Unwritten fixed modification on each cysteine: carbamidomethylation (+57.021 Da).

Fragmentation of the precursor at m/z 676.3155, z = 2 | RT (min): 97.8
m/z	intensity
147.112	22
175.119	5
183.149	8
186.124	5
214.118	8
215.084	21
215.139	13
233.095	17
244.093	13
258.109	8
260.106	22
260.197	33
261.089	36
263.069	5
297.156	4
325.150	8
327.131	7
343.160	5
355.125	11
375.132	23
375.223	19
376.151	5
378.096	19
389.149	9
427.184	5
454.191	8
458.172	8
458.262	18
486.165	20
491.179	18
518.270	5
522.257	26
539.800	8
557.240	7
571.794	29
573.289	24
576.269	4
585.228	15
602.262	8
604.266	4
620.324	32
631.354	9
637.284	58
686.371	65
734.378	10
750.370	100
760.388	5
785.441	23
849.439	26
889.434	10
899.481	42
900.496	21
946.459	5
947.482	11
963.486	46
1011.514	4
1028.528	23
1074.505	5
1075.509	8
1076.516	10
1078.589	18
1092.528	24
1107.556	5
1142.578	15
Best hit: GAMENVIDM(ox)DLK (0.99)
Modifications: oxidation on M9
Error: +0.4 ppm
Explained intensity: 73%
Bond coverage: 9 of 11
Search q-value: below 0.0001
Organism: Bdellovibrio bacteriovorus
Fragment ions:
147.112	22	y(1)
175.119	5	?
183.149	8	?
186.124	5	NV-CO internal
214.118	8	NV internal
215.084	21	?
215.139	13	?
233.095	17	ME-CO internal
244.093	13	EN internal
258.109	8	?
260.106	22	b(3)
260.197	33	y(2)
261.089	36	ME internal
263.069	5	DM(ox) internal
297.156	4	?
325.150	8	ENV-H2O internal
327.131	7	?
343.160	5	ENV internal
355.125	11	?
375.132	23	MEN internal
375.223	19	y(3)
376.151	5	IDM(ox) internal
378.096	19	DM(ox)D internal
389.149	9	b(4)
427.184	5	?
454.191	8	?
458.172	8	?
458.262	18	y(4)-CH4SO
486.165	20	b(5)-NH3
491.179	18	IDM(ox)D internal
518.270	5	?
522.257	26	y(4)
539.800	8	?
557.240	7	?
571.794	29	?
573.289	24	y(5)-CH4SO
576.269	4	?
585.228	15	b(6)-NH3
602.262	8	b(6)
604.266	4	?
620.324	32	?
631.354	9	?
637.284	58	y(5)
686.371	65	y(6)-CH4SO
734.378	10	?
750.370	100	y(6)
760.388	5	?
785.441	23	y(7)-CH4SO
849.439	26	y(7)
889.434	10	?
899.481	42	y(8)-CH4SO
900.496	21	?
946.459	5	y(8)-NH3
947.482	11	?
963.486	46	y(8)
1011.514	4	?
1028.528	23	y(9)-CH4SO
1074.505	5	y(9)-H2O
1075.509	8	y(9)-NH3
1076.516	10	y(9)-NH3 M+1
1078.589	18	?
1092.528	24	y(9)
1107.556	5	?
1142.578	15	?

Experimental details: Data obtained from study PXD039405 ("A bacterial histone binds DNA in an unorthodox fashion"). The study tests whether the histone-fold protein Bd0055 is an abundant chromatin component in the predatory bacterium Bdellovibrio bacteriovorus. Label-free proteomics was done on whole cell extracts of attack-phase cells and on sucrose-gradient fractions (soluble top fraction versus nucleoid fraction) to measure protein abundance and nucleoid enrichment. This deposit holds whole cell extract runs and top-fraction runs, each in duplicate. Experimental condition: organism: Bdellovibrio bacteriovorus; material: cells; extract: whole cell extract; method: Q Exactive, HCD, 120 min gradient. The peptides result from digestion with trypsin. Acquired with HCD fragmentation.